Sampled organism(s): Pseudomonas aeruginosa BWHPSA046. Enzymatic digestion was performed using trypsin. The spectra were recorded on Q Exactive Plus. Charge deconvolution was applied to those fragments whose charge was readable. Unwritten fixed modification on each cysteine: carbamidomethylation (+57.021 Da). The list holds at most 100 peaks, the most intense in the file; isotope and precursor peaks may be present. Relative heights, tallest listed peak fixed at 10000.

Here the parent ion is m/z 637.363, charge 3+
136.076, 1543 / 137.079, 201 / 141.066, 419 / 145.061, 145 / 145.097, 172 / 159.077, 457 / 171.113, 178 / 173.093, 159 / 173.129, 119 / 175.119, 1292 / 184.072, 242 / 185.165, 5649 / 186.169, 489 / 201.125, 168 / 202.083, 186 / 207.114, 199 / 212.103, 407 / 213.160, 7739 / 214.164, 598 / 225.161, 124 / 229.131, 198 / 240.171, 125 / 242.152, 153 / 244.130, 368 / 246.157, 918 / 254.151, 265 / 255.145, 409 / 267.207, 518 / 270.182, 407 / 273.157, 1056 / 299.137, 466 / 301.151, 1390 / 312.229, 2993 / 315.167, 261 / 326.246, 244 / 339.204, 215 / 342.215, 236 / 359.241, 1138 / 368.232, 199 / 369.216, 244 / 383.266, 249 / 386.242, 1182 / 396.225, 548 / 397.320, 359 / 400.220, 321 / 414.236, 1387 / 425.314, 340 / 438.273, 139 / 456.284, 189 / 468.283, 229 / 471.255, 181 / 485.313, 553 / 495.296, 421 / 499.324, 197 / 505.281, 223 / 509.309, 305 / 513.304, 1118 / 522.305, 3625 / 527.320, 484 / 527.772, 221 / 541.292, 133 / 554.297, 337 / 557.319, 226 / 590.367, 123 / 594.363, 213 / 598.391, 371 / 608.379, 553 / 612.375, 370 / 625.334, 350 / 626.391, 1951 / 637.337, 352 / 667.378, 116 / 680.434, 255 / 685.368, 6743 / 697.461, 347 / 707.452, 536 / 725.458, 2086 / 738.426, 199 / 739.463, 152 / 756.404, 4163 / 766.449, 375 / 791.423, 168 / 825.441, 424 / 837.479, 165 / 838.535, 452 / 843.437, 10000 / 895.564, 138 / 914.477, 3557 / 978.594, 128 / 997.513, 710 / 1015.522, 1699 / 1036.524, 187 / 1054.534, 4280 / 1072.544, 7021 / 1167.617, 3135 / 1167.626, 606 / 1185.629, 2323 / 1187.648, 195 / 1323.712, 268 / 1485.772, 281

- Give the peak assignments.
  136.08 [Imm-Y]; 137.08 [Imm-Y isotope]; 141.07 [internal GT-H2O]; 145.06 [internal GS]; 145.10 [internal TA-CO]; 159.08 [internal GT]; 171.11 [internal LG]; 173.09 [internal TA]; 175.12 [y1]; 184.07 [internal GSG-H2O]; 185.17 [a2]; 186.17 [a2 isotope]; 202.08 [internal GSG]; 213.16 [b2]; 214.16 [b2 isotope]; 229.13 [y2-NH3]; 244.13 [internal SGV]; 246.16 [y2]; 270.18 [internal VLG]; 301.15 [internal GSGV]; 312.23 [b3]; 315.17 [internal LGSG]; 326.25 [internal LVL]; 342.22 [y3-NH3]; 359.24 [y3]; 383.27 [internal LVLG]; 397.32 [a4]; 425.31 [b4]; 505.28 [y4-NH3]; 522.31 [y4]; 527.77 [y10-H2O 2+]; 598.39 [a7]; 608.38 [b7-H2O]; 626.39 [b7]; 685.37 [y5]; 697.46 [a8]; 707.45 [b8-H2O]; 725.46 [b8]; 756.40 [y6]; 791.42 [y16-NH3 2+]; 838.54 [b9]; 843.44 [y7]; 895.56 [b10]; 914.48 [y8]; 978.59 [b11-H2O]; 997.51 [y9-H2O]; 1015.52 [y9]; 1054.53 [y10-H2O]; 1072.54 [y10]; 1167.62 [y11-H2O]; 1185.63 [y11]; 1323.71 [y13-H2O]; 1485.77 [y15]

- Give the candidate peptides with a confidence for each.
  VLVLGSGVIGTASAYYLAR
Match probability: 0.99

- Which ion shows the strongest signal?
  The ion y7 accounts for m/z 843.437: the last 7 residues (SAYYLAR), charge 1+.

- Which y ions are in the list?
  y1, y2, y3, y4, y5, y6, y7, y8, y9, y10, y11 and y15.